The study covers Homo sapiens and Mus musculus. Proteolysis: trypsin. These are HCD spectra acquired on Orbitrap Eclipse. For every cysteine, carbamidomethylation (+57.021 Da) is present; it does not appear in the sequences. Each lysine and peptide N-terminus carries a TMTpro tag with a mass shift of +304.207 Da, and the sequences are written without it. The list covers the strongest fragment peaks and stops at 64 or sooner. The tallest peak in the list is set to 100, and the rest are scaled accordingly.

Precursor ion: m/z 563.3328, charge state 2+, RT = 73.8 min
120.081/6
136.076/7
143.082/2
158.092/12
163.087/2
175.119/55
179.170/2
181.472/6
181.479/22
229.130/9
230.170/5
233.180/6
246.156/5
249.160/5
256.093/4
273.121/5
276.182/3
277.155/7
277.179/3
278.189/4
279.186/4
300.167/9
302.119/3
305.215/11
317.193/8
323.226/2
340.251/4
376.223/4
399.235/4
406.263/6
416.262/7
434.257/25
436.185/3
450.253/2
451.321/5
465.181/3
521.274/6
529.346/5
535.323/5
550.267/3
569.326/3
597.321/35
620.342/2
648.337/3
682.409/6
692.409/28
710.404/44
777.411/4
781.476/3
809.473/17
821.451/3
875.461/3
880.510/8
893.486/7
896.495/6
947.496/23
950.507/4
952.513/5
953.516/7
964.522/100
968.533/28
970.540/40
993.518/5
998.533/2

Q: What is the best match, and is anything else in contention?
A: EYLVAAR
Confidence: high, 99%

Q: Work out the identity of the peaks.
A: [(175.119, "y1"), (710.404, "b3"), (597.321, "b2"), (692.409, "y6"), (434.257, "b1"), (809.473, "b4"), (158.092, "y1-NH3"), (305.215, "cleaved tag"), (229.130, "y2-NH3"), (300.167, "y3-NH3"), (317.193, "y3"), (880.510, "b5"), (416.262, "y4"), (277.155, "int(YL)"), (136.076, "immonium Y"), (682.409, "a3"), (406.263, "a1"), (246.156, "y2"), (529.346, "y5"), (249.160, "int(YL-CO)"), (376.223, "int(YLV)"), (399.235, "y4-NH3"), (781.476, "a4"), (569.326, "a2"), (143.082, "int(AA)")]